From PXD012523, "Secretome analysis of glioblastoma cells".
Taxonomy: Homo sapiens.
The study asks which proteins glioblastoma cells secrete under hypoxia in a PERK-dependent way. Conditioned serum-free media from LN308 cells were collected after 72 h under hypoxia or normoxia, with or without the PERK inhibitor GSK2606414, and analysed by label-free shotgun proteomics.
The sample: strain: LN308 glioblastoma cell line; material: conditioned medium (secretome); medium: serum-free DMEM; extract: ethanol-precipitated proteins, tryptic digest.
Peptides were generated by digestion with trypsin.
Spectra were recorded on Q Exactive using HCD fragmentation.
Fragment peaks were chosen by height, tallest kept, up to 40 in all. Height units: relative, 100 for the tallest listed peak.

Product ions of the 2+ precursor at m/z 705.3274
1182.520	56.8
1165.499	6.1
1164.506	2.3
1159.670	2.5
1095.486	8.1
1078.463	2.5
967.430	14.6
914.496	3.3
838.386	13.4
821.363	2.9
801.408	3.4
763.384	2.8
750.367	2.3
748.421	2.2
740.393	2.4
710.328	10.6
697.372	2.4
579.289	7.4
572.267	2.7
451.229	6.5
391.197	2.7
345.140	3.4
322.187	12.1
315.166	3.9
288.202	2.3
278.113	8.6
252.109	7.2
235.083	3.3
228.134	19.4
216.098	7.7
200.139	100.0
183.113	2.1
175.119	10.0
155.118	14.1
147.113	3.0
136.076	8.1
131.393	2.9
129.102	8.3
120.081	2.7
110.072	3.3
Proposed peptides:
- (cam)-GISQEQMQEFR [0.60]
Fragment annotation:
* 175.119 = y1
* 322.187 = y2
* 451.229 = y3
* 579.289 = y4
* 710.328 = y5
* 838.386 = y6
* 967.430 = y7
* 1095.486 = y8
* 1182.520 = y9
* 228.134 = b2
* 315.166 = b3
* 572.267 = b5
* 821.363 = y6-NH3
* 1078.463 = y8-NH3
* 1164.506 = y9-H2O
* 1165.499 = y9-NH3
* 200.139 = a2
* 216.098 = SQ internal
* 345.140 = SQE internal
* 120.081 = immonium F